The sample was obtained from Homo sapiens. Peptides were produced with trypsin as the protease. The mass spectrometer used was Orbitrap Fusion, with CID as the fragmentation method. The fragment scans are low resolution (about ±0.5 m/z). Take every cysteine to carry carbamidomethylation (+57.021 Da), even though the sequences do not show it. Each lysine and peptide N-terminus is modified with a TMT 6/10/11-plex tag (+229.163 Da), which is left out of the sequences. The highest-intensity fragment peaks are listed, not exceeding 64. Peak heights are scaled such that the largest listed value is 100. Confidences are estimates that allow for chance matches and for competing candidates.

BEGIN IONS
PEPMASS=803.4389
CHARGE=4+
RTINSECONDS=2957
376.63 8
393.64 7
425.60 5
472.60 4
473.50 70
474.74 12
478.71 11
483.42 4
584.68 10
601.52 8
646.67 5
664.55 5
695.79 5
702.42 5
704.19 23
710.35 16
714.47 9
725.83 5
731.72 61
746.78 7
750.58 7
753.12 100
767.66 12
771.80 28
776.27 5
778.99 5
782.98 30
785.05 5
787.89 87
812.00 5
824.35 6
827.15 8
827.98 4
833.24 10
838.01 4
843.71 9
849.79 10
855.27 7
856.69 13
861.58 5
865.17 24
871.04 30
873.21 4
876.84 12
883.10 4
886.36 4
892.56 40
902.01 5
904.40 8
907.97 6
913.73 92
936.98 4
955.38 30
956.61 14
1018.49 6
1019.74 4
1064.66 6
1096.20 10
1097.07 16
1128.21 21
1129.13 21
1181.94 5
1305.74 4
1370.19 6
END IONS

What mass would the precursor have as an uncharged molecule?
3209.726 Da = 4 × (m/z − 1.00728).

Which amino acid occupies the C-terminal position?
The residue is lysine (K).

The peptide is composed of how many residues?
Peptide length = 20 residues.

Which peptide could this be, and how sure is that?
M(ox)KDVYEKNPQM(ox)GDPGSLQPK
How sure: firm, 99%

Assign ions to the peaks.
376.63 [y1 +K], 473.50 [y2 +P], 601.52 [y3 +Q], 714.47 [y4 +L], 955.38 [y7 +PGS], 478.71 [y7++], 750.58 [y12++], 1181.94 [y17++], 849.79 [b3 +M(ox)KD], 425.60 [b3++], 856.69 [b8++], 753.12 [b13+++], 833.24 [b16+++ +PGS], 1305.74 [b17++ +L], 871.04 [b17+++], 913.73 [b18+++ +Q]

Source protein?
Formin-binding protein 1-like (FNBP1L, Q5T0N5), residues 431 to 450.

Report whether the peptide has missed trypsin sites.
No cut occurred after K2 and K7, so the count is 2.